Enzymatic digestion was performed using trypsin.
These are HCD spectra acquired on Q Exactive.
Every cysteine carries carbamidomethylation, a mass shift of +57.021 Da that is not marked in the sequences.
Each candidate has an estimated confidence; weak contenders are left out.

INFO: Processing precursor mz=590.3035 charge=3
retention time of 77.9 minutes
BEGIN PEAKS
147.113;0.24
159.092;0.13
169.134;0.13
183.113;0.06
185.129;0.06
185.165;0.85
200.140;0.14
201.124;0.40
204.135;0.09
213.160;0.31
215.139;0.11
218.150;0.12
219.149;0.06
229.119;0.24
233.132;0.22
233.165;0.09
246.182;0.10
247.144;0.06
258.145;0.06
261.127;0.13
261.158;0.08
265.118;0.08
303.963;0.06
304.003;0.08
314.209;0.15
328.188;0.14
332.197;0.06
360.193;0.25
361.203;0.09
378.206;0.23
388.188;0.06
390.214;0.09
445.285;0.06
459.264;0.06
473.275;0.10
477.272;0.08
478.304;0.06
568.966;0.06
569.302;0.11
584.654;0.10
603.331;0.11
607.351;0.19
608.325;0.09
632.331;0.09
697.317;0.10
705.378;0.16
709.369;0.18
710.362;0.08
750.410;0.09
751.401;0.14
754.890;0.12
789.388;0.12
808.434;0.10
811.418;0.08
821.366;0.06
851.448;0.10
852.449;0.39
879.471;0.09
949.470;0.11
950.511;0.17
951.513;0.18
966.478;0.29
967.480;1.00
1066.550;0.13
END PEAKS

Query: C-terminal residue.
Lysine (K)

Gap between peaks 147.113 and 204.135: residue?
The interval measures 57.022 and matches glycine (G), residue mass 57.021.

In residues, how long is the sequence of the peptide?
The peptide has 16 residues.

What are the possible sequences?
M[Oxidation]LTAEEKAAVTAFWGK
Confidence: secure, 99%
Other possibilities: none close

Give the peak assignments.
{"147.113": "y1", "159.092": "immonium W", "204.135": "y2", "233.132": "a2", "261.127": "b2", "390.214": "y3", "568.966": "parent-CH4SO^3", "569.302": "parent-CH4SO^3+i", "608.325": "y5", "709.369": "y6", "754.890": "y14^2", "808.434": "y7", "879.471": "y8", "950.511": "y9", "951.513": "y9+i"}
Probably mixed in: LVDTFLEDVK [z=2] - b2 213.160, y2 246.182, b3 328.188, y5 603.331, y7 851.448, y8 966.478